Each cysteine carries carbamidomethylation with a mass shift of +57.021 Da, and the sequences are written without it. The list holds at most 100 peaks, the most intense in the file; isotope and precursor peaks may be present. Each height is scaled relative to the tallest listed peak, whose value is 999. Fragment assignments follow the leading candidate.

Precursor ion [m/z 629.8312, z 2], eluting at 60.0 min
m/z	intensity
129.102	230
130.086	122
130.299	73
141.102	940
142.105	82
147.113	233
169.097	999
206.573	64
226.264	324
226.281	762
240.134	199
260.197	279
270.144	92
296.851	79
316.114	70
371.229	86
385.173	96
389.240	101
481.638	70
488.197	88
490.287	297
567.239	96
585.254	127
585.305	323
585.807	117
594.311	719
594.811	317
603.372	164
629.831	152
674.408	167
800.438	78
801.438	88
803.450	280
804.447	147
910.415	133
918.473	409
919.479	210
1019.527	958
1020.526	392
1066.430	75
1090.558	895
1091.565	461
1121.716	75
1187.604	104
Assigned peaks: y1 = 147.11; y2 = 260.20; y3 = 389.24; y4 = 490.29; y5 = 603.37; y6 = 674.41; y7 = 803.45; y8 = 918.47; y9 = 1019.53; y10 = 1090.56; y11 = 1187.60; y11++ = 594.31; b2 = 169.10; b3 = 240.13; b6 = 585.25; y1-H2O = 129.10; y1-NH3 = 130.09; y3-H2O = 371.23; y11-H2O++ = 585.31; b6-H2O = 567.24; a2 = 141.10; precursor++ = 629.83; internal PAT = 270.14; internal DEA = 316.11; internal PATD = 385.17; a2 isotope = 142.11; y11-H2O++ isotope = 585.81; y11++ isotope = 594.81; y7 isotope = 804.45; y8 isotope = 919.48; y9 isotope = 1020.53; y10 isotope = 1091.57
Call: APATDEALTELK (0.99)
PTMs: none
Elemental formula: C54H91N13O21
Calculated monoisotopic mass: 1257.6452 Da
Mass error: +2.1 ppm
Backbone bonds with an ion: 11 of 11
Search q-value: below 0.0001
Measured neutral mass: 1257.648 Da

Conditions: Species in the dataset: Synechocystis sp. PCC 6803 and Chlamydomonas reinhardtii. Sample conditions: extract: co-immunoprecipitation eluate, in-gel trypsin digest. Digestion was done with trypsin. The method of fragmentation was HCD.